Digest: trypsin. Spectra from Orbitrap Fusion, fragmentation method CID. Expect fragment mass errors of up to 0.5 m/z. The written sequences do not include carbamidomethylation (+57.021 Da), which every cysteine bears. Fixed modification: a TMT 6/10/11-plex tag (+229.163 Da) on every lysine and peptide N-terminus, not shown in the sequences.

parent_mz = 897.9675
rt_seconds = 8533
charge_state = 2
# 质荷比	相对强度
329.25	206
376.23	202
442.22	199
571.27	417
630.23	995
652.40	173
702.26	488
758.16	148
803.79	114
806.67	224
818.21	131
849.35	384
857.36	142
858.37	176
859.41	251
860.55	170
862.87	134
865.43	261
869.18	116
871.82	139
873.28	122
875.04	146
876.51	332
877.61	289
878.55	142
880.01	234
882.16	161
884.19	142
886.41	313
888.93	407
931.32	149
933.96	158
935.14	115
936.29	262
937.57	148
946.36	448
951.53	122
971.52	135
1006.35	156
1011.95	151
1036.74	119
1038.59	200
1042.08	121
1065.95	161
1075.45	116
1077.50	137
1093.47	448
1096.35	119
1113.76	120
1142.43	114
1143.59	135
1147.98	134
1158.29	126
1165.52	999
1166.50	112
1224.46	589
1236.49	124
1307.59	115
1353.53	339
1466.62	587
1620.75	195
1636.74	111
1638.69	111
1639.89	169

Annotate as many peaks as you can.
329.25: b1 | 442.22: b2 | 571.27: b3 | 630.23: y6 | 702.26: b4 | 849.35: b5 | 859.41: y9 | 860.55: y9 iso1 | 888.93: p-H2O^2 | 936.29: b6 | 946.36: y10 | 1075.45: y11-H2O | 1093.47: y11 | 1165.52: b9 | 1166.50: b9 iso1 | 1224.46: y12 | 1236.49: b10 | 1307.59: b11 | 1353.53: y13 | 1466.62: y14 | 1620.75: b14

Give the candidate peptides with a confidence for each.
VLEMFSGGDAAALER - 0.99

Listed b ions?
b1, b2, b3, b4, b5, b6, b9, b10, b11 and b14.